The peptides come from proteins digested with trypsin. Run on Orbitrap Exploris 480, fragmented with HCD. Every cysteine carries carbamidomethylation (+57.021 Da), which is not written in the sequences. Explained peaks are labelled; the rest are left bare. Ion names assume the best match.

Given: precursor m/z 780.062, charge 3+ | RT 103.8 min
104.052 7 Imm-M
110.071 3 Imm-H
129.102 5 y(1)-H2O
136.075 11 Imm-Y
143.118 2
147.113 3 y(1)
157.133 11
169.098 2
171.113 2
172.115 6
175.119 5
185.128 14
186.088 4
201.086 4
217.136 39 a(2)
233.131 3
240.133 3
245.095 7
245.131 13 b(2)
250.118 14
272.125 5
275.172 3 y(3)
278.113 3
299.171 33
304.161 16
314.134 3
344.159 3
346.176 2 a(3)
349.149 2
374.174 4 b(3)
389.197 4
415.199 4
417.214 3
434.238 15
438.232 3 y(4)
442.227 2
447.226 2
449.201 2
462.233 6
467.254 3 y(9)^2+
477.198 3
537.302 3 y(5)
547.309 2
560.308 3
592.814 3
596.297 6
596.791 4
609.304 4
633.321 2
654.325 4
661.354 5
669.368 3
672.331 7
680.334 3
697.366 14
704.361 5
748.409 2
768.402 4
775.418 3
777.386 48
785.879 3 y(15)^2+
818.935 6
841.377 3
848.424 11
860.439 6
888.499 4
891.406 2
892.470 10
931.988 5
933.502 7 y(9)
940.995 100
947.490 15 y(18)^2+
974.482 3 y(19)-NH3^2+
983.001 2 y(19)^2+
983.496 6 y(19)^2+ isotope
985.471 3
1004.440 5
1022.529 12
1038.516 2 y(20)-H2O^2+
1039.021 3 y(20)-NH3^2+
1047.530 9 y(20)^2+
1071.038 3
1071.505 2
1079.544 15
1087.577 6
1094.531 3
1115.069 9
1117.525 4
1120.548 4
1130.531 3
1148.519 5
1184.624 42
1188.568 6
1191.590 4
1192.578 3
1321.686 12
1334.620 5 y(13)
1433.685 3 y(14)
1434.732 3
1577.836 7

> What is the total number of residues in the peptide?
Length: 22 residues.

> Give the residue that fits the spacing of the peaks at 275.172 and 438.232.
Taking the difference yields 163.060, in agreement with tyrosine (Y), residue mass 163.063.

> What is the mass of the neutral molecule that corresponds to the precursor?
Mass (neutral) 2337.164 Da, computed as (m/z − 1.00728) × 3.

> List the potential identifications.
MIEAPILHVNGDDPEAVVYGAK
Conf.: near certain, 99%
Apparently also in the isolation window: EKWDLPTDYPM(ox)VAPAYAEAR, 3+, precursor 780.36. Ions: 175.119 -> y(1), 672.331 -> b(5), 680.334 -> y(6), 777.386 -> y(7), 848.424 -> y(8), 1094.531 -> y(10), 1148.519 -> b(9)